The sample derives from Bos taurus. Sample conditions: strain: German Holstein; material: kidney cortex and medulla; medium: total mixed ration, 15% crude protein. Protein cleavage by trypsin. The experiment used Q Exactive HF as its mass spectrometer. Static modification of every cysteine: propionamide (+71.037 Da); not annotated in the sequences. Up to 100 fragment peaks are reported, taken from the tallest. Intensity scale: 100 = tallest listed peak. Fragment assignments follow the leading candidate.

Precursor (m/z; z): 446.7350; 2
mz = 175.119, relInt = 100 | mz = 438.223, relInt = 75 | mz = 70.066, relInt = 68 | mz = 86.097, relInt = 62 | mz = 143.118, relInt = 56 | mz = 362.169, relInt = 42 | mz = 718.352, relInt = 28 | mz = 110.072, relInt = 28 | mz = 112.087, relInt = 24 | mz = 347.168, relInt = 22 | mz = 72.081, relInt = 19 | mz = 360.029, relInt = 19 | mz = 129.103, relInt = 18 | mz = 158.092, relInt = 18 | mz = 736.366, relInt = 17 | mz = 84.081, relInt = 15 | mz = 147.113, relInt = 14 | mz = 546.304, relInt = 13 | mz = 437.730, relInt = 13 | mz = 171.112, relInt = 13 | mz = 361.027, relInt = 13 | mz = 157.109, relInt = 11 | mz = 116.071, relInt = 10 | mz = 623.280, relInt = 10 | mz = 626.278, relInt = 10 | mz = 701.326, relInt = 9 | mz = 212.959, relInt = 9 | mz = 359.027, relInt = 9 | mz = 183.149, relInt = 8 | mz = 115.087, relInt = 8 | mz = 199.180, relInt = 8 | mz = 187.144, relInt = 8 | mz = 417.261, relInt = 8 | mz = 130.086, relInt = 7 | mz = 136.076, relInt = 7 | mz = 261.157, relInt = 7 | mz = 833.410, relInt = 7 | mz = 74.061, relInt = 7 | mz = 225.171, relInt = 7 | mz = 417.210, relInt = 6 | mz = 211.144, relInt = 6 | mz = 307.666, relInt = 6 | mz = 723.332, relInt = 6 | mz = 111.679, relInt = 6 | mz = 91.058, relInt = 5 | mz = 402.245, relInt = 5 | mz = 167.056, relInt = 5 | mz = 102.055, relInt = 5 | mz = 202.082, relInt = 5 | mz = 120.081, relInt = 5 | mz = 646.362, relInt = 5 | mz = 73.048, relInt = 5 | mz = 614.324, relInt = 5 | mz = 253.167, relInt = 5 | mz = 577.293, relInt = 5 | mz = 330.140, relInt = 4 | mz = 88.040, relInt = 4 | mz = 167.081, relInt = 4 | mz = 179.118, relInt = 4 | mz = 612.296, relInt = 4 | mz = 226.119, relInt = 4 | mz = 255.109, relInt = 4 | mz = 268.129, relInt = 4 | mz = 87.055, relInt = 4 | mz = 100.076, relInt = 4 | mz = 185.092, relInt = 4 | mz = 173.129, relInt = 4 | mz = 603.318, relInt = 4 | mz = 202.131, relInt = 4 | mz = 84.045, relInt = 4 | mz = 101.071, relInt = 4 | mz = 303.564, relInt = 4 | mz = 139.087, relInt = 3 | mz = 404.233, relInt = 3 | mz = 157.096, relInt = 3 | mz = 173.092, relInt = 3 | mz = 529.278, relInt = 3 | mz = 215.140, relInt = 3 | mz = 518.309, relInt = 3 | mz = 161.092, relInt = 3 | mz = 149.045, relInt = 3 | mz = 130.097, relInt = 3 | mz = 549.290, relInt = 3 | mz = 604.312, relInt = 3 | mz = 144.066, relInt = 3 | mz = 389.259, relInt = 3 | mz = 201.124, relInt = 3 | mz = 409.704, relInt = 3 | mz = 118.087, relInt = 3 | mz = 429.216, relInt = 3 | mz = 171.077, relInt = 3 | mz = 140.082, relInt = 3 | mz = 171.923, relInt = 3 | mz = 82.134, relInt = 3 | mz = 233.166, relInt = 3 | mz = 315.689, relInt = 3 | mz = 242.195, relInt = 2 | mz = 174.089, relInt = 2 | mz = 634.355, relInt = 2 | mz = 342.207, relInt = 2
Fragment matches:
84.045  Imm-E-H2O
86.097  Imm-L/I
88.040  Imm-D
102.055  Imm-E
112.087  Imm-R-NH3
120.081  Imm-F
157.109  y1-H2O
158.092  y1-NH3
175.119  y1
242.195  a2
253.167  b2-NH3
330.140  y3-NH3
347.168  y3
417.261  b3
437.730  p-H2O²⁺
438.223  p-NH3²⁺
518.309  a4
529.278  b4-NH3
546.304  b4
623.280  y5
701.326  b6-NH3
718.352  b6
736.366  y6
Potential peptides:
1) RLFEGDR (near certain, 99%)
Modified residues: none
Elemental formula: C38H61N13O12
Matched intensity: 42%
Bonds covered: 5 of 6
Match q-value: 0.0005
Source protein: Glucose-6-phosphate isomerase (GPI, Q3ZBD7)
Residues: 28-34
Protein's organism: Bos taurus